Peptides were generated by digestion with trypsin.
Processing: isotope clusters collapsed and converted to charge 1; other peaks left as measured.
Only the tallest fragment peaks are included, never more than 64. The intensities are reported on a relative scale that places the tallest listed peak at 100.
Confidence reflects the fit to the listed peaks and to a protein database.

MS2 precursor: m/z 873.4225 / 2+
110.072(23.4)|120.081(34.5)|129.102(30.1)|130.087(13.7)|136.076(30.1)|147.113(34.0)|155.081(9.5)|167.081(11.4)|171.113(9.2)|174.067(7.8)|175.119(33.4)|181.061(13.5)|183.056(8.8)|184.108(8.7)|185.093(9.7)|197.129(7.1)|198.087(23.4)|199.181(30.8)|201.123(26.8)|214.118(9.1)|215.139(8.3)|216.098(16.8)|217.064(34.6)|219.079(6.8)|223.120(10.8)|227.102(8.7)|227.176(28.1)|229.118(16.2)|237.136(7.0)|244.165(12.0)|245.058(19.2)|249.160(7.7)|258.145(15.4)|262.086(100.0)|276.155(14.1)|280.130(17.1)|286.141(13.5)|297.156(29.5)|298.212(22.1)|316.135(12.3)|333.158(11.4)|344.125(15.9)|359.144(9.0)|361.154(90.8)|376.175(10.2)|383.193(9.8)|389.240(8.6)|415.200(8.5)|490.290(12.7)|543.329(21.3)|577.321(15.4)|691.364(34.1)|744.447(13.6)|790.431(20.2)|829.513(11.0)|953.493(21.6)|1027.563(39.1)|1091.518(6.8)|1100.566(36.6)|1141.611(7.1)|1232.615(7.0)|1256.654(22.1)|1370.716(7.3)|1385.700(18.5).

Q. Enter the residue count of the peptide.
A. The peptide has 15 residues.

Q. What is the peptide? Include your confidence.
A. M(+15.99)NVEGVFYVNSTLEK
Reliability: 0.99
Also possible: none found

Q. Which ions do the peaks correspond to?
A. 120.081 is immonium F, 129.102 is y_1-H2O, 130.087 is y_1-NH3, 136.076 is immonium Y, 147.113 is y_1, 197.129 is internal TL-H2O, 198.087 is b_2-CH4SO, 201.123 is internal VE-CO, 214.118 is internal NV, 215.139 is internal TL, 229.118 is internal VE, 245.058 is b_2-NH3, 258.145 is y_2-H2O, 262.086 is b_2, 276.155 is y_2, 286.141 is internal VEG, 297.156 is b_3-CH4SO, 333.158 is a_3, 344.125 is b_3-NH3, 361.154 is b_3, 389.240 is y_3, 490.290 is y_4, 577.321 is y_5, 691.364 is y_6, 790.431 is y_7, 953.493 is y_8, 1100.566 is y_9, 1256.654 is y_11, 1385.700 is y_12

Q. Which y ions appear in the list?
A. y1, y2, y3, y4, y5, y6, y7, y8, y9, y11 and y12.

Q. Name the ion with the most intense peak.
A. The ion b_2 accounts for m/z 262.086: the first 2 residues (MN), charge 1+.

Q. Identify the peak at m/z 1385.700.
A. At m/z 1385.700: y_12, corresponding to the last 12 residues (EGVFYVNSTLEK), charge 1+.